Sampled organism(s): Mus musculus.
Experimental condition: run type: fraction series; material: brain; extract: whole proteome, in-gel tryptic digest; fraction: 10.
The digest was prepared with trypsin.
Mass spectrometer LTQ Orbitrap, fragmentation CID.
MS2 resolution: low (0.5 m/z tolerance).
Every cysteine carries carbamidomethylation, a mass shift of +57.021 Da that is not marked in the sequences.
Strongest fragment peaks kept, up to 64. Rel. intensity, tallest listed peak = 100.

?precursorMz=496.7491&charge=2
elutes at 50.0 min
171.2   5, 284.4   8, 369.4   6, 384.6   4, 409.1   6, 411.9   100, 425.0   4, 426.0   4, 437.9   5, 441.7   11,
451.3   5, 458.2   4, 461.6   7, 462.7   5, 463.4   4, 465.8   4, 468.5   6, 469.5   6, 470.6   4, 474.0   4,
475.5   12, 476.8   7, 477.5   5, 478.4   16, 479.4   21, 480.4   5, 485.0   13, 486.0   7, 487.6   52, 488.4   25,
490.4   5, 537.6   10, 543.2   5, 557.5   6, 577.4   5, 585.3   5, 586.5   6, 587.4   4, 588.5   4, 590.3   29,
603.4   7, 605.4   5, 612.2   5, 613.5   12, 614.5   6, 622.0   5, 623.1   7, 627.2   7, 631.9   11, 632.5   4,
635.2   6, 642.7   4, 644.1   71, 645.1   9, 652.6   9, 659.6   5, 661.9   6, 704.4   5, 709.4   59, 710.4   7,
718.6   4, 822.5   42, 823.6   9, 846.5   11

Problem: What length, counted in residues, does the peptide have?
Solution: Number of residues: 9.

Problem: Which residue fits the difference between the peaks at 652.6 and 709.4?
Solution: Gap 56.8: glycine (G), residue mass 57.0.

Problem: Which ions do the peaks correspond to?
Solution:
  171.2 b2
  284.4 b3
  411.9 y7 2+
  487.6 prec-H2O 2+
  587.4 b6
  652.6 y5
  709.4 y6
  710.4 y6 M+1
  718.6 b7
  822.5 y7
  823.6 y7 M+1
  846.5 b8

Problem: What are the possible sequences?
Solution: {"GIIGDMMQK": "firm"}

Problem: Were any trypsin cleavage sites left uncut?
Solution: The peptide contains none.